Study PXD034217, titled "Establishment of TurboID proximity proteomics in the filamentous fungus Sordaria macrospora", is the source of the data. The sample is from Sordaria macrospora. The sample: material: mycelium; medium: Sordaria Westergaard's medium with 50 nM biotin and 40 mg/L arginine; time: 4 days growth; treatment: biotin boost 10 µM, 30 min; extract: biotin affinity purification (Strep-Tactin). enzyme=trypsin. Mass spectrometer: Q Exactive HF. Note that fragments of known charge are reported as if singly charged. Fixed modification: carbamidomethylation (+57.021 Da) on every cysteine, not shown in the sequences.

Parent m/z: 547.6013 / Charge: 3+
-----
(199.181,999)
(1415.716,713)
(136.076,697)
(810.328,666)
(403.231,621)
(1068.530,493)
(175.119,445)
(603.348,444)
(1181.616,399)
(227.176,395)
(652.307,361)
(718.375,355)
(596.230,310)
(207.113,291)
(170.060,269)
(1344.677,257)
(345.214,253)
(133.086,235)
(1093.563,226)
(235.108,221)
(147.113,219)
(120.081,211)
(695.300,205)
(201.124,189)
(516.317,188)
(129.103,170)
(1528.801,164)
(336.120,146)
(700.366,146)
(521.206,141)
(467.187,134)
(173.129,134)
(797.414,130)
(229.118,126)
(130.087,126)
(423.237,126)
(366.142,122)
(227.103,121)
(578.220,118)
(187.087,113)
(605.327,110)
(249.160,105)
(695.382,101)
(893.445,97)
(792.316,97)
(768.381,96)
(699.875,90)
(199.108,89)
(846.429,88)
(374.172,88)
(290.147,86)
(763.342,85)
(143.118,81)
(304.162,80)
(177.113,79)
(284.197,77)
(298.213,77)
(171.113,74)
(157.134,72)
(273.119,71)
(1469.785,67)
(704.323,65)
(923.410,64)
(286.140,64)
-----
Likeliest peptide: [Acetyl]-ADHTEVDLDSIIDR, probability 0.99
Modified residues: acetylation on the N-terminus; Formula: C68H109N19O28; Cleavages seen: 11 of 13; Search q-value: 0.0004; Species: Sordaria macrospora
Ion assignments:
175.119: y1
290.147: y2
403.231: y3
516.317: y4
603.348: y5
718.375: y6
366.142: b3
467.187: b4
596.230: b5
695.300: b6
810.328: b7
923.410: b8
273.119: y2-NH3
700.366: y6-H2O
578.220: b5-H2O
792.316: b7-H2O